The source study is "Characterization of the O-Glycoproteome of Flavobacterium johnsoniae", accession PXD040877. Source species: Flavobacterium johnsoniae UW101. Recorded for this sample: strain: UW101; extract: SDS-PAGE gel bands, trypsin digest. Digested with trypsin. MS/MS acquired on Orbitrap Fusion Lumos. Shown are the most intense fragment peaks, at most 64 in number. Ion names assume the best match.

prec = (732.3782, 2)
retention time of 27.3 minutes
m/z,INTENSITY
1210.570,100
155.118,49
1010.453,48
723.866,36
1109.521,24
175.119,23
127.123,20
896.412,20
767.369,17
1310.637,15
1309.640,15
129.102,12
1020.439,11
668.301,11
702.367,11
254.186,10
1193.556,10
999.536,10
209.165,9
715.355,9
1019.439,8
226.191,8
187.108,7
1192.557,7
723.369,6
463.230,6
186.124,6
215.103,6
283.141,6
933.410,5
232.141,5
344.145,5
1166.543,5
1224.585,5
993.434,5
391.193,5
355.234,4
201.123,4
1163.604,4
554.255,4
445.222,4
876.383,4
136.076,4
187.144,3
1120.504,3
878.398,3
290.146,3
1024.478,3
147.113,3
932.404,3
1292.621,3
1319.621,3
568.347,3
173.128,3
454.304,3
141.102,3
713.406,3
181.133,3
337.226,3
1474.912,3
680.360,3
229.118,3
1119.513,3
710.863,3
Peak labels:
* 175.12 = y1
* 290.15 = y2
* 391.19 = y3
* 554.26 = y4
* 668.30 = y5
* 767.37 = y6
* 896.41 = y7
* 1010.45 = y8
* 1109.52 = y9
* 1210.57 = y10
* 1309.64 = y11
* 155.12 = b1
* 254.19 = b2
* 355.23 = b3
* 454.30 = b4
* 568.35 = b5
* 878.40 = y7-H2O
* 993.43 = y8-NH3
* 1192.56 = y10-H2O
* 1292.62 = y11-NH3
* 337.23 = b3-H2O
* 680.36 = b6-NH3
* 127.12 = a1
* 226.19 = a2
* 723.37 = parent-H2O++
* 723.87 = parent-NH3++
* 173.13 = int. VT-CO
* 201.12 = int. VT
* 229.12 = int. EV
* 136.08 = imm Y
* 1310.64 = y11 M+1
Peptide: (+26.02)-KVTVNEVNYTDR
Certainty: favoured, 80%
Next best: none